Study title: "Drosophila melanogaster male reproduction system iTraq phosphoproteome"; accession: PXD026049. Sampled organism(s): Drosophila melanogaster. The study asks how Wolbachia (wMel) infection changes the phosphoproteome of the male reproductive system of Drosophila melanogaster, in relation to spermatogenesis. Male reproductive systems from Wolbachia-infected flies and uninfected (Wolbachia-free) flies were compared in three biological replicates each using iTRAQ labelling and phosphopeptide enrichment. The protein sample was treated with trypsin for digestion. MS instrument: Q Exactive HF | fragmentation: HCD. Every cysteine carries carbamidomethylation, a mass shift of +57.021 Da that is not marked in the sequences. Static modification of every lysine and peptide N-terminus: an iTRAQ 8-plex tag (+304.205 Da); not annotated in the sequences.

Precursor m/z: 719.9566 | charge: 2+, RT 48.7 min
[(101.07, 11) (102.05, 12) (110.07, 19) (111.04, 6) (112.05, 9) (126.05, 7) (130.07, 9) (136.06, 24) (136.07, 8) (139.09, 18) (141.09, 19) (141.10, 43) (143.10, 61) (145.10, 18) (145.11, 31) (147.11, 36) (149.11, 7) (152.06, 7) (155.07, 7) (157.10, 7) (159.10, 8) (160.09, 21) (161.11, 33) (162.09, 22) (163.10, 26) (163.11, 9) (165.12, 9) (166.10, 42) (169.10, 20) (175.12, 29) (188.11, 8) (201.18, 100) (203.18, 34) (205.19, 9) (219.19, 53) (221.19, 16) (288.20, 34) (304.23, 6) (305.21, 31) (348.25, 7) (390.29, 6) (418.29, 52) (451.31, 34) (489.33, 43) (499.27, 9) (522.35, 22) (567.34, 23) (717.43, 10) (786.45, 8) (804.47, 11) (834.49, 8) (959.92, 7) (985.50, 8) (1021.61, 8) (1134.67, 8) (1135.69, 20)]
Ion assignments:
305.21	whole tag
390.29	a_1
418.29	b_1
451.31	y_1
489.33	b_2
522.35	y_2
717.43	b_4
786.45	b_5-H2O
804.47	b_5
1021.61	y_7
Putative peptide: LALDSIAK (very high)
PTMs: only the fixed ones
Intensity explained: 20%
Bond coverage: 6 of 7
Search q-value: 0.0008
From protein: Small ribosomal subunit protein eS1 (RpS3A, P55830)
Position in protein: 191-198
Taxon: Drosophila melanogaster